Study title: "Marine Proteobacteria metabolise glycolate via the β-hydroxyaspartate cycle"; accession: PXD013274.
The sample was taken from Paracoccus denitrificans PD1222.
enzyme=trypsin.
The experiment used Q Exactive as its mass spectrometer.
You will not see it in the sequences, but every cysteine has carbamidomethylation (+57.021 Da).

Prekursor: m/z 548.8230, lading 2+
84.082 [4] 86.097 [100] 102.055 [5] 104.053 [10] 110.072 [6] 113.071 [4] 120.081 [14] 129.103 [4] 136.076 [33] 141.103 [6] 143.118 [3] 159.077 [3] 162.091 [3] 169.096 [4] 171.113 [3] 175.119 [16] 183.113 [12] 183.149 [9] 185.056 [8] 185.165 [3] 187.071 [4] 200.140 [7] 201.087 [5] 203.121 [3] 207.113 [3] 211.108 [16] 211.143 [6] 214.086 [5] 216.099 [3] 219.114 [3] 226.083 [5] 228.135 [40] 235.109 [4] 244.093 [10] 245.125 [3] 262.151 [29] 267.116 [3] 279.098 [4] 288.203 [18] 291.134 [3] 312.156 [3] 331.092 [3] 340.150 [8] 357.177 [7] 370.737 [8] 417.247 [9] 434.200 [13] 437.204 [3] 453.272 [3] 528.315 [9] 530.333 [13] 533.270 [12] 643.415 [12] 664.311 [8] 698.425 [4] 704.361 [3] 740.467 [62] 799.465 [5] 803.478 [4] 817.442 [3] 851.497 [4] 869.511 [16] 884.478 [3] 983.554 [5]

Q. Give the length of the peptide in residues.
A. 9 residues long.

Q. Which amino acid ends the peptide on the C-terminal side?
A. The residue is arginine (R).

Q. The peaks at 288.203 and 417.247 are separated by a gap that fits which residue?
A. A difference of 129.044 is observed; it matches glutamate (E), residue mass 129.043.

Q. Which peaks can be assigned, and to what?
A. imm L/I (86.097) | imm E (102.055) | y1 (175.119) | PI-CO internal (183.149) | a2 (200.140) | b2-NH3 (211.108) | PI internal (211.143) | NE-CO internal (216.099) | NE-H2O internal (226.083) | b2 (228.135) | NE internal (244.093) | y2 (288.203) | b3-NH3 (340.150) | b3 (357.177) | y6 2+ (370.737) | y3 (417.247) | b4-NH3 (437.204) | EPIL internal (453.272) | y4 (530.333) | y5 (643.415) | y6 (740.467) | y7-H2O (851.497) | y7 (869.511) | y8 (983.554)

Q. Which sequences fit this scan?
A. {"LNEPILEIR": "99%"}
Likely interfering peptide: IKEEFGIYMVGDSR, charge 3, m/z 548.61; its peaks: y2 (262.151) | y4 (434.200) | y5 (533.270) | y6 (664.311) | b6 (704.361) | b7 (817.442)